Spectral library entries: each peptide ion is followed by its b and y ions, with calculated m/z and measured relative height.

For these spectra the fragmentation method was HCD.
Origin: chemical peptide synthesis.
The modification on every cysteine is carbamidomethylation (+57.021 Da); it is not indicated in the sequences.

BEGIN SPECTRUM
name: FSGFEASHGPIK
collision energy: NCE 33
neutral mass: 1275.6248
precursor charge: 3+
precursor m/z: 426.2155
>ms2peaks
(147.113 54) y1
(235.108 23) b2
(260.197 7) y2
(276.169 5) y5++
(292.129 25) b3
(319.685 5) y6++
(355.203 13) y7++
(357.250 26) y3
(414.271 94) y4
(419.725 11) y8++
(493.259 15) y9++
(521.769 20) y10++
(551.330 48) y5
(565.285 10) y11++
(638.362 57) y6
(709.399 100) y7
(838.442 93) y8
(985.510 9) y9
END SPECTRUM

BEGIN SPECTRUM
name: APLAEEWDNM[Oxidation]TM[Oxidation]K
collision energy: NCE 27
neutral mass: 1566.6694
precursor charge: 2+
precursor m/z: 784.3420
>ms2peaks
(147.113 11) y1
(169.097 74) b2
(282.181 86) b3
(294.148 13) y2
(353.218 71) b4
(395.196 18) y3
(482.261 48) b5
(542.231 9) y4
(608.236 2) y9++
(611.304 47) b6
(643.755 5) y10++
(656.274 36) y5
(700.297 8) y11++
(748.823 100) y12++
(771.301 49) y6
(797.383 17) b7
(912.410 18) b8
(957.380 72) y7
(1026.453 3) b9
(1086.423 63) y8
(1173.488 4) b10
(1215.466 68) y9
(1274.536 3) b11
(1286.503 74) y10
(1399.587 30) y11
(1421.571 3) b12
(1496.640 2) y12
END SPECTRUM

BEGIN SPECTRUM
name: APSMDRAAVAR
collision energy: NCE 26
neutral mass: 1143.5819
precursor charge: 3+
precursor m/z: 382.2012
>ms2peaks
(169.097 3) b2
(175.119 3) y1
(322.204 7) y6++
(345.224 1) y3
(379.717 4) y7++
(416.262 1) y4
(445.237 15) y8++
(487.299 2) y5
(488.753 100) y9++
(537.280 32) y10++
END SPECTRUM

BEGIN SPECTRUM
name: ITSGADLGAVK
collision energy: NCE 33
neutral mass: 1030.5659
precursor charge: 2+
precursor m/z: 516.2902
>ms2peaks
(147.113 5) y1
(215.139 29) b2
(246.181 5) y2
(317.218 4) y3
(374.240 14) y4
(409.224 2) y9++
(459.748 1) y10++
(487.324 21) y5
(602.351 11) y6
(730.409 27) y8
(817.441 100) y9
(918.489 43) y10
END SPECTRUM

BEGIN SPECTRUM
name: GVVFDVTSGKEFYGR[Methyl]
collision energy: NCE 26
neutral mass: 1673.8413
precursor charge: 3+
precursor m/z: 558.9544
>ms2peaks
(157.097 14) b2
(256.166 9) b3
(409.219 2) y3
(435.727 2) y7++
(479.243 3) y8++
(529.767 11) y9++
(556.288 2) y4
(579.301 13) y10++
(636.815 46) y11++
(685.330 4) y5
(710.349 100) y12++
(759.883 85) y13++
(870.447 3) y7
(957.479 4) y8
(1058.526 4) y9
END SPECTRUM

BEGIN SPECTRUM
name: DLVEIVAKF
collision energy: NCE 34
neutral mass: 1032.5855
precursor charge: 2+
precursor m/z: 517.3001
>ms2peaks
(166.086 12) y1
(229.118 100) b2
(294.181 26) y2
(328.187 18) b3
(365.218 23) y3
(403.245 3) y7++
(457.229 16) b4
(464.287 19) y4
(570.313 7) b5
(577.371 25) y5
(669.382 3) b6
(706.413 39) y6
(740.419 1) b7
(805.482 31) y7
END SPECTRUM

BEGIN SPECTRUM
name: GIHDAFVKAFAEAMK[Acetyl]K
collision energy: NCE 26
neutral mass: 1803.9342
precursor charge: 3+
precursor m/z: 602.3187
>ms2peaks
(147.113 20) y1
(308.172 31) b3
(317.218 17) y2
(423.199 17) b4
(433.726 3) y7++
(434.737 6) b8++
(448.259 6) y3
(470.256 46) b9++
(494.236 14) b5
(519.296 23) y4
(533.292 17) y9++
(543.790 20) b10++
(579.309 17) b11++
(582.826 6) y10++
(641.304 34) b6
(643.830 11) b12++
(648.339 37) y5
(656.360 17) y11++
(679.349 11) b13++
(691.879 26) y12++
(719.376 63) y6
(740.373 69) b7
(744.869 14) b14++
(749.392 100) y13++
(817.922 51) y14++
(866.444 63) y7
(868.468 6) b8
(937.481 57) y8
(939.505 11) b9
(1065.576 6) y9
END SPECTRUM

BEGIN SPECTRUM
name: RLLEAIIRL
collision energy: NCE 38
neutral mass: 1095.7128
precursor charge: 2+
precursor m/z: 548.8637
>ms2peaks
(132.102 12) y1
(270.192 6) b2
(288.203 10) y2
(292.182 2) b5++
(383.277 9) b3
(401.287 6) y3
(483.316 22) b8++
(512.319 26) b4
(583.356 54) b5
(585.408 25) y5
(696.440 100) b6
(714.451 34) y6
(809.524 44) b7
(827.535 49) y7
(940.619 24) y8
END SPECTRUM

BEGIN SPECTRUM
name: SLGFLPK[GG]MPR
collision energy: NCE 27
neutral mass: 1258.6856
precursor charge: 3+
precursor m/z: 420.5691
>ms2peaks
(175.119 7) y1
(201.123 20) b2
(258.145 5) b3
(272.172 17) y2
(371.705 100) y5++
(403.212 13) y3
(405.213 5) b4
(428.247 18) y6++
(429.248 2) b7++
(501.781 2) y7++
(518.297 3) b5
(530.292 2) y8++
(645.350 10) y4
(742.403 83) y5
(855.487 7) y6
END SPECTRUM

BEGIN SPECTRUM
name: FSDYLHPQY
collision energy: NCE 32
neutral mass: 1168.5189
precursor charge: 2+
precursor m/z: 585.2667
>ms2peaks
(182.081 19) y1
(235.108 32) b2
(310.140 9) y2
(350.135 21) b3
(407.193 100) y3
(513.198 3) b4
(544.251 24) y4
(626.282 4) b5
(657.336 14) y5
(763.341 8) b6
(820.399 26) y6
(935.426 58) y7
(1022.458 76) y8
END SPECTRUM